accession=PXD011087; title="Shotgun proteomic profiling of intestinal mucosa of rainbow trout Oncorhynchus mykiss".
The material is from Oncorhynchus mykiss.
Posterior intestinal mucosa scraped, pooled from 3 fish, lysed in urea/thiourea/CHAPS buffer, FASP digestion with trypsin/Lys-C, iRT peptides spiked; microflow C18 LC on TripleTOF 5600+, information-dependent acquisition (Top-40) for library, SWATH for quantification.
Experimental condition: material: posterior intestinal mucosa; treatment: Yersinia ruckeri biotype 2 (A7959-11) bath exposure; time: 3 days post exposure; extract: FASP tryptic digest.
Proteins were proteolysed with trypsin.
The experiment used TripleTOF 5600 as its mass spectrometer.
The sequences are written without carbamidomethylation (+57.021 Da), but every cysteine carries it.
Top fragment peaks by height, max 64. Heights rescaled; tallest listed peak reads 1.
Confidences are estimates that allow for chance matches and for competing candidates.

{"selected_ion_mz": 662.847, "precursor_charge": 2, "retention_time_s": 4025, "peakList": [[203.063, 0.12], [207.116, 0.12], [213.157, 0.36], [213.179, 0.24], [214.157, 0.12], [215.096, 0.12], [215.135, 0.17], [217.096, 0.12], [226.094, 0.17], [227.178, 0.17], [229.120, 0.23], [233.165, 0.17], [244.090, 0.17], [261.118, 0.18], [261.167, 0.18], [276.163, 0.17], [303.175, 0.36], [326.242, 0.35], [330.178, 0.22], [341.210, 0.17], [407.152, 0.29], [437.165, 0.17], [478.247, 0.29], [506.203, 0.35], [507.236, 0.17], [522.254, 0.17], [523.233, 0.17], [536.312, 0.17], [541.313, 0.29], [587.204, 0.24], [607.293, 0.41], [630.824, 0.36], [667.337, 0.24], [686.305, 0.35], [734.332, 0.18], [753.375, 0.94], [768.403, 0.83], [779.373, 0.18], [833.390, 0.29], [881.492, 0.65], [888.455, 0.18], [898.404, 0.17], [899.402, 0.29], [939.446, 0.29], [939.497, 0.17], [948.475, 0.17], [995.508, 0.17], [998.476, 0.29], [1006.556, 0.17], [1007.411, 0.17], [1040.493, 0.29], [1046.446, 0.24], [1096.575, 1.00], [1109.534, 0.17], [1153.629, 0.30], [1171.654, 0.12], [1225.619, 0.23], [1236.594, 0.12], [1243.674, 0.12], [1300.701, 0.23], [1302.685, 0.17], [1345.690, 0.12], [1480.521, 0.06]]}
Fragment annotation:
mz,ion
229.120,b2+
536.312,y4+
768.403,y6+
881.492,y7+
1096.575,y9+
1225.619,y10+
Possible sequences:
1. VETNLTMLFEK (prob. 99%)
Modified residues: none | Formula: C59H97N13O19S | Calculated monoisotopic mass: 1323.6744 Da | Bonds covered: 5 of 10 | Neutral mass: 1323.679 Da | Residues whose order the peaks leave open: T3-N4, T6-M7, L8-K11